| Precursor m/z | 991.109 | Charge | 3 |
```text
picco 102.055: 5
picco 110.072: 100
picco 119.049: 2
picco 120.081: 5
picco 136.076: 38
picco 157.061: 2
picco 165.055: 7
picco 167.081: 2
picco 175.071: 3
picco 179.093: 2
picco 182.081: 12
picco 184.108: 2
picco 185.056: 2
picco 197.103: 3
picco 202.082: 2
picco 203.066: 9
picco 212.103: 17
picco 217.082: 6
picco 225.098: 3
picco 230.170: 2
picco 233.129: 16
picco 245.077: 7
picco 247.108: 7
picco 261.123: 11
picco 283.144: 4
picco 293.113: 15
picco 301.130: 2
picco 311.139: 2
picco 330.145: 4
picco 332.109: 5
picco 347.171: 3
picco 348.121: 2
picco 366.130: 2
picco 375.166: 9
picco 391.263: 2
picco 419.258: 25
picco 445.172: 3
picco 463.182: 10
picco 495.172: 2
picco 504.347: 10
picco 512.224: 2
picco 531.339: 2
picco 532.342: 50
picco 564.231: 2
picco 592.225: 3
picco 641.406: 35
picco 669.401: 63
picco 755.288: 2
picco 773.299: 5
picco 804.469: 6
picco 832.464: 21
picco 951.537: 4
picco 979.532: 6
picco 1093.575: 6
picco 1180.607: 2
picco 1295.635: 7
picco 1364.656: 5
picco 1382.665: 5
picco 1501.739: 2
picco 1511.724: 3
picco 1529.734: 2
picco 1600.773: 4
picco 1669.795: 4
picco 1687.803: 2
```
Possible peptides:
1. (+304.21)-NLHYFNSDSFASHPNYPYSDEY | high
Elemental formula: C130[13C]7H180N30[15N]2O43; Calculated mass: 2970.3058 Da; Backbone bonds with an ion: 14 of 21; From protein: Aldo-keto reductase family 1 member C3 (AKR1C3, P42330); Organism: Homo sapiens; Neutral mass: 2970.305 Da; Order taken from the database: H13-Y16, P17-E21
Peak identities:
```text
picco 102.055: 5 (imm(E))
picco 110.072: 100 (imm(H))
picco 119.049: 2 (n/a)
picco 120.081: 5 (imm(F))
picco 136.076: 38 (imm(Y))
picco 157.061: 2 (n/a)
picco 165.055: 7 (n/a)
picco 167.081: 2 (n/a)
picco 175.071: 3 (internal SD-CO)
picco 179.093: 2 (n/a)
picco 182.081: 12 (y_1)
picco 184.108: 2 (internal PN-CO)
picco 185.056: 2 (internal SD-H2O)
picco 197.103: 3 (internal SH-CO)
picco 202.082: 2 (internal NS)
picco 203.066: 9 (internal SD)
picco 212.103: 17 (internal PN)
picco 217.082: 6 (internal DE-CO)
picco 225.098: 3 (internal SH)
picco 230.170: 2 (n/a)
picco 233.129: 16 (internal YP-CO)
picco 245.077: 7 (internal DE)
picco 247.108: 7 (n/a)
picco 261.123: 11 (internal YP)
picco 283.144: 4 (internal YF-CO)
picco 293.113: 15 (y_2-H2O)
picco 301.130: 2 (internal HY)
picco 311.139: 2 (internal YF)
picco 330.145: 4 (n/a)
picco 332.109: 5 (internal SDE)
picco 347.171: 3 (n/a)
picco 348.121: 2 (internal YSD-H2O)
picco 366.130: 2 (internal YSD)
picco 375.166: 9 (internal PNY)
picco 391.263: 2 (a_1)
picco 419.258: 25 (b_1)
picco 445.172: 3 (n/a)
picco 463.182: 10 (internal PYSD)
picco 495.172: 2 (y_4-H2O)
picco 504.347: 10 (a_2)
picco 512.224: 2 (internal HPNY)
picco 531.339: 2 (n/a)
picco 532.342: 50 (b_2)
picco 564.231: 2 (n/a)
picco 592.225: 3 (internal PYSDE)
picco 641.406: 35 (a_3)
picco 669.401: 63 (b_3)
picco 755.288: 2 (y_6-H2O)
picco 773.299: 5 (y_6)
picco 804.469: 6 (a_4)
picco 832.464: 21 (b_4)
picco 951.537: 4 (a_5)
picco 979.532: 6 (b_5)
picco 1093.575: 6 (b_6)
picco 1180.607: 2 (b_7)
picco 1295.635: 7 (b_8)
picco 1364.656: 5 (b_9-H2O)
picco 1382.665: 5 (b_9)
picco 1501.739: 2 (a_10)
picco 1511.724: 3 (b_10-H2O)
picco 1529.734: 2 (b_10)
picco 1600.773: 4 (b_11)
picco 1669.795: 4 (b_12-H2O)
picco 1687.803: 2 (b_12)
```

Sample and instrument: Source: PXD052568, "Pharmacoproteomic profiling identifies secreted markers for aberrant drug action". The biological material was derived from Homo sapiens. The sample: strain: HepaRG. Digestion protease: trypsin.